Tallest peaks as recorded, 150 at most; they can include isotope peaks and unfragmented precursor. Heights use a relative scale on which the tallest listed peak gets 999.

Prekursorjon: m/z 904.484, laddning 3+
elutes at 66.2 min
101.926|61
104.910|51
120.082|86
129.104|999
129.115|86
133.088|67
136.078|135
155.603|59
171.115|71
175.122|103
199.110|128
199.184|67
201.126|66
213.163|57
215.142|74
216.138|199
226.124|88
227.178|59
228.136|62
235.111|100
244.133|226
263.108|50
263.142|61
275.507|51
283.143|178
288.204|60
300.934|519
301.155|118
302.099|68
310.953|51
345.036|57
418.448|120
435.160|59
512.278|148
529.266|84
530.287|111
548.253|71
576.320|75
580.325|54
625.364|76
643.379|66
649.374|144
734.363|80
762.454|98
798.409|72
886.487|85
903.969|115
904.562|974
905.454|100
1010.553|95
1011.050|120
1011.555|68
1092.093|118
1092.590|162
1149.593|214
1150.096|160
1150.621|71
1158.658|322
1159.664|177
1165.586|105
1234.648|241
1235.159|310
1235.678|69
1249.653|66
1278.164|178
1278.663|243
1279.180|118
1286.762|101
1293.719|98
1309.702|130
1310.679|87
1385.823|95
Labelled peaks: 175.122 y1 +R, 1158.658 y10, 1286.762 y11 +K, 1385.823 y12 +V, 1010.553 y18^2+, 1092.093 y19^2+ +Y, 1149.593 y20^2+ +D, 1234.648 y22^2+ +GL, 1278.164 y23^2+ +S, 244.133 b2 +(+57.02)-VS, 301.155 b3 +G, 529.266 b5 +LD, 226.124 b2-18, 283.143 b3-18, 129.104 a1, 216.138 a2, 171.115 int. GL, 199.184 int. LL-28, 213.163 int. LV, 227.178 int. LL, 302.099 int. ADD, 120.082 imm(F), 129.115 imm(R), 136.078 imm(Y), 1011.050 y18^2+ 13C, 1011.555 y18^2+ 13C2, 1092.590 y19^2+ 13C, 1150.096 y20^2+ 13C, 1159.664 y10 13C, 1235.159 y22^2+ 13C, 1278.663 y23^2+ 13C
Leading candidate: (+57.02)-VSGLDYGADDYLVKPFAIEELLAR, probability 0.30 or anything else, probability 0.70
Measured neutral mass: 2710.430 Da

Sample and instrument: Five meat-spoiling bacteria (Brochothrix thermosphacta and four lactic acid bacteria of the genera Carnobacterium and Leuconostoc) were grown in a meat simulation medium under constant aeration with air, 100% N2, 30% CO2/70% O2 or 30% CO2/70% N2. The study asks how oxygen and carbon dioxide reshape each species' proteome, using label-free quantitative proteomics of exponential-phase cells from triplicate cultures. Conditions of this sample: material: bacterial cells; medium: meat simulation medium; time: exponential growth phase. Enzyme: trypsin. MS/MS on Q Exactive HF-X, fragmentation by HCD.